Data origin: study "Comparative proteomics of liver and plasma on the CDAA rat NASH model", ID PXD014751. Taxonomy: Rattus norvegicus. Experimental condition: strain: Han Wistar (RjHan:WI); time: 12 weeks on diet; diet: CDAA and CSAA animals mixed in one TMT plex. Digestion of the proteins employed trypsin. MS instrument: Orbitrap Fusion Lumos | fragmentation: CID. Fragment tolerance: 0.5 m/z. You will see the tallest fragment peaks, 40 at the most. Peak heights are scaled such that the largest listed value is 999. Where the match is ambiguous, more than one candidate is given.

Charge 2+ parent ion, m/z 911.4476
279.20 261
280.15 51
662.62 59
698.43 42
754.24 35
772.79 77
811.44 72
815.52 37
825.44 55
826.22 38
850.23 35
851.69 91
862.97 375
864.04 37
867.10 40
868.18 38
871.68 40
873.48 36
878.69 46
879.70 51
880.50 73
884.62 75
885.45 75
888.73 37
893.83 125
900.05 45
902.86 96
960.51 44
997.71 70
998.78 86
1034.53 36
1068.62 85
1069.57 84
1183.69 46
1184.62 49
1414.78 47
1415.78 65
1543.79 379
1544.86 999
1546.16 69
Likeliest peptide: (+229.16)-VLQQGEIADC(+57.02)AEPY (0.99)
Formula: C76[13C]4H125N18[15N]O27S
Error: -0.6 ppm
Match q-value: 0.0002
From protein: Dedicator of cytokinesis 8 (Dock8, A0A8I6A829)
Position in protein: 355-368
Neutral mass: 1820.881 Da
Termini: one end was not made by the enzyme
Order not shown by the fragments: V1-Q4, G5-E6, C10-A11, P13-Y14
Peaks accounted for:
y2	279.20
y6	754.24
y7	825.44
b4	698.43
b6	884.62
b7	997.71
b8	1068.62
b9	1183.69
b11	1414.78
b12	1543.79